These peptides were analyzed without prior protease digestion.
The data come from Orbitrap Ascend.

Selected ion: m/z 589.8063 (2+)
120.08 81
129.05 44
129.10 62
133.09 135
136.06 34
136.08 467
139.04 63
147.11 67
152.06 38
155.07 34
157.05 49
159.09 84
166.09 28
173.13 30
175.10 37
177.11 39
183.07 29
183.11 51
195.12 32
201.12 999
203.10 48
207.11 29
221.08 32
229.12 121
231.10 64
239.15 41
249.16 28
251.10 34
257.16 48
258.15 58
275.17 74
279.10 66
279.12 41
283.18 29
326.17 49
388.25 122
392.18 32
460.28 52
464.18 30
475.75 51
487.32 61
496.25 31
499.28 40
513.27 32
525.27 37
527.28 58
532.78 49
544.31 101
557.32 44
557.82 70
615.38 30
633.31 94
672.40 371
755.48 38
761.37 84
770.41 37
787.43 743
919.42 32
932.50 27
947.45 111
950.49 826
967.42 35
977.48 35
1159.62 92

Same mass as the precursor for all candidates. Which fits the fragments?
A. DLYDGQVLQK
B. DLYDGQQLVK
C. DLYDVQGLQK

DLYDGQVLQK, option A. Totals of matched b and y ions: 11 for A, 9 for B and 9 for C.

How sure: very strong, 99%
Fragment matches:
y1-H2O	129.10
Imm-Y	136.08
y1	147.11
a2	201.12
b2	229.12
int(YD-CO)	251.10
y2-H2O	257.16
y2-NH3	258.15
y2	275.17
int(YD)	279.10
y3	388.25
b3	392.18
int(YDGQ)	464.18
y8++	475.75
y4	487.32
y5	615.38
y6	672.40
y7-NH3	770.41
y7	787.43
y8	950.49